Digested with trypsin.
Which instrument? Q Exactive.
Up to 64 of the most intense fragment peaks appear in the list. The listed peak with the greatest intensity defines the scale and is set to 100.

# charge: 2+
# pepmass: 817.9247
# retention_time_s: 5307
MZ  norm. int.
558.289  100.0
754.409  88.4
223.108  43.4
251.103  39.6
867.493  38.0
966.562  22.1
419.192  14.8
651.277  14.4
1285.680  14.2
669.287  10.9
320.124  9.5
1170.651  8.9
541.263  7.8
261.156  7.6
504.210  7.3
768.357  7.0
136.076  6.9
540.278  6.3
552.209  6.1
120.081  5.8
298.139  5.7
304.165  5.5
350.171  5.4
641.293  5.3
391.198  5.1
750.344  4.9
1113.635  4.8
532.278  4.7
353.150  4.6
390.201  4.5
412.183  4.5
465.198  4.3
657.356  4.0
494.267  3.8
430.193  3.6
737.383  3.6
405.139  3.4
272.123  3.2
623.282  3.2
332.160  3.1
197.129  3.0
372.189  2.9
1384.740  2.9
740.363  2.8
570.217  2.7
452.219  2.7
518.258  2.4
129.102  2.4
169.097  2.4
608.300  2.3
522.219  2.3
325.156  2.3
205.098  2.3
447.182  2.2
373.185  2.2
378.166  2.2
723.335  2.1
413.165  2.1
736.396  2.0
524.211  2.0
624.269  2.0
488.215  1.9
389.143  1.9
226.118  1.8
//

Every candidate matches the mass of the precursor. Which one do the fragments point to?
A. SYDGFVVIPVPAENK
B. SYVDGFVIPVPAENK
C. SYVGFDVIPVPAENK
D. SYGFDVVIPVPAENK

Answer: B, SYVDGFVIPVPAENK.

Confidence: very strong
Annotation: 120.081 = F immonium; 129.102 = y1-H2O; 136.076 = Y immonium; 169.097 = int(PA); 197.129 = int(PV); 205.098 = int(GF); 223.108 = a2; 251.103 = b2; 261.156 = y2; 272.123 = int(VDG); 298.139 = int(PAE); 304.165 = int(GFV); 320.124 = int(DGF); 332.160 = b3-H2O; 350.171 = b3; 372.189 = y3-H2O; 378.166 = int(YVD); 390.201 = y3; 412.183 = int(PAEN); 419.192 = int(VDGF); 465.198 = b4; 504.210 = b5-H2O; 522.219 = b5; 540.278 = y5-H2O; 541.263 = y5-NH3; 558.289 = y5; 608.300 = int(PVPAEN); 641.293 = a6; 651.277 = b6-H2O; 657.356 = y6; 669.287 = b6; 736.396 = y7-H2O; 737.383 = y7-NH3; 740.363 = a7; 750.344 = b7-H2O; 754.409 = y7; 768.357 = b7; 867.493 = y8; 966.562 = y9; 1113.635 = y10; 1170.651 = y11; 1285.680 = y12; 1384.740 = y13